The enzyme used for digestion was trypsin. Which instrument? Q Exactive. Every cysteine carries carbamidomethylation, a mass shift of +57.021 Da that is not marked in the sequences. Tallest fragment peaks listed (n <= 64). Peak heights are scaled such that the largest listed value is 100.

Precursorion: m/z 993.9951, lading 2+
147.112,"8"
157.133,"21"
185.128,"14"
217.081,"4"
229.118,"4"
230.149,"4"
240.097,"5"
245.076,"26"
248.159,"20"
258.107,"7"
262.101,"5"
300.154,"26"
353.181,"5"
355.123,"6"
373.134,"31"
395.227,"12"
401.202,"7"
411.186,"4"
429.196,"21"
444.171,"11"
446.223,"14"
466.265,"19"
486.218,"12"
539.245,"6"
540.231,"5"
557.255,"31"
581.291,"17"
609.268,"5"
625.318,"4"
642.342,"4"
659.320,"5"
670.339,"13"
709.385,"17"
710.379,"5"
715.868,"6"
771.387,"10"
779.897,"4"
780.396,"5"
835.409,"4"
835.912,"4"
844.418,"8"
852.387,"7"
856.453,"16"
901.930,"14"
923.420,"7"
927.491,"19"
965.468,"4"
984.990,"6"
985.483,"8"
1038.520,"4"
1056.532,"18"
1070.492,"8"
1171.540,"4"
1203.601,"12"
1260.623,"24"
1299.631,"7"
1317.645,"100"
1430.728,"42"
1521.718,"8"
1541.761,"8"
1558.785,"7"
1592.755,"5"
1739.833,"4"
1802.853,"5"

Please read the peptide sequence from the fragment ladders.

Precursor m/z 993.9951 at 2+ works out to 1985.976 Da neutral mass.

y series, C-terminal residue first, counted from water plus a proton (19.018):
y1 147.112: +128.094 = K
y2 248.159: +101.047 = T
y3 395.227: +147.068 = F
y4 466.265: +71.038 = A
y5 581.291: +115.026 = D
y6 709.385: +128.094 = K
y7 856.453: +147.068 = F
y8 927.491: +71.038 = A
y9 1056.532: +129.041 = E
y10 1203.601: +147.069 = F
y11 1260.623: +57.022 = G
y12 1317.645: +57.022 = G
y13 1430.728: +113.083 = L/I
y14 1558.785: +128.057 = Q
y16 1802.853: +244.068 = perhaps D + E (order unknown)
From the final y ion to the full peptide (MH+): 184.13 = perhaps A + L/I (order unknown)

Start at 1.007 (a proton) and follow the b series from the N-terminus:
b2 185.128: +184.121 = perhaps A + L/I (order unknown)
b3 300.154: +115.026 = D
b4 429.196: +129.042 = E
b5 557.255: +128.059 = Q
b6 670.339: +113.084 = L/I
b(n) 1521.718: +851.379 = an unassigned stretch
b(n) 1592.755: +71.037 = A
b(n) 1739.833: +147.078 = F
Last b ion to whole peptide (MH+, less water): 229.14 = perhaps K + T (order unknown)

Putting the steps together: [184.121 Da]DEQLGGFEAFKDAFTK. This is not a full sequence. I and L are not distinguished.

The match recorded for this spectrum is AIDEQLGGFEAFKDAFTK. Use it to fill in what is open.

184.121 Da is AI, whose residues add up to 184.121.
Peptide mass: 1985.973 Da (calculated).

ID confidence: almost certain
Explained peaks:
1317.65  y12
1430.73  y13
557.26  b5
373.13  DEQ internal
300.15  b3
245.08  DE internal
1260.62  y11
157.13  a2
429.20  b4
248.16  y2
927.49  y8
466.27  y4
1056.53  y9
709.39  y6
581.29  y5
856.45  y7
185.13  b2
901.93  y16++
670.34  b6
395.23  y3
1203.60  y10
486.22  IDEQ internal
771.39  y14-NH3++
1541.76  y14-NH3
147.11  y1
985.48  precursor-NH3++
844.42  y15++
1521.72  b14
1299.63  y12-H2O
1558.79  y14
401.20  a4
258.11  EQ internal
355.12  DEQ-H2O internal
539.25  b5-H2O
715.87  y13++
984.99  precursor-H2O++
240.10  EQ-H2O internal
540.23  b5-NH3
1802.85  y16
780.40  y14++ iso1
659.32  y12++
1592.76  b15
217.08  DE-CO internal
835.91  y15-NH3++
1739.83  b16
642.34  a6
229.12  ID internal
1038.52  y9-H2O
230.15  y2-H2O
779.90  y14++
411.19  b4-H2O
835.41  y15-H2O++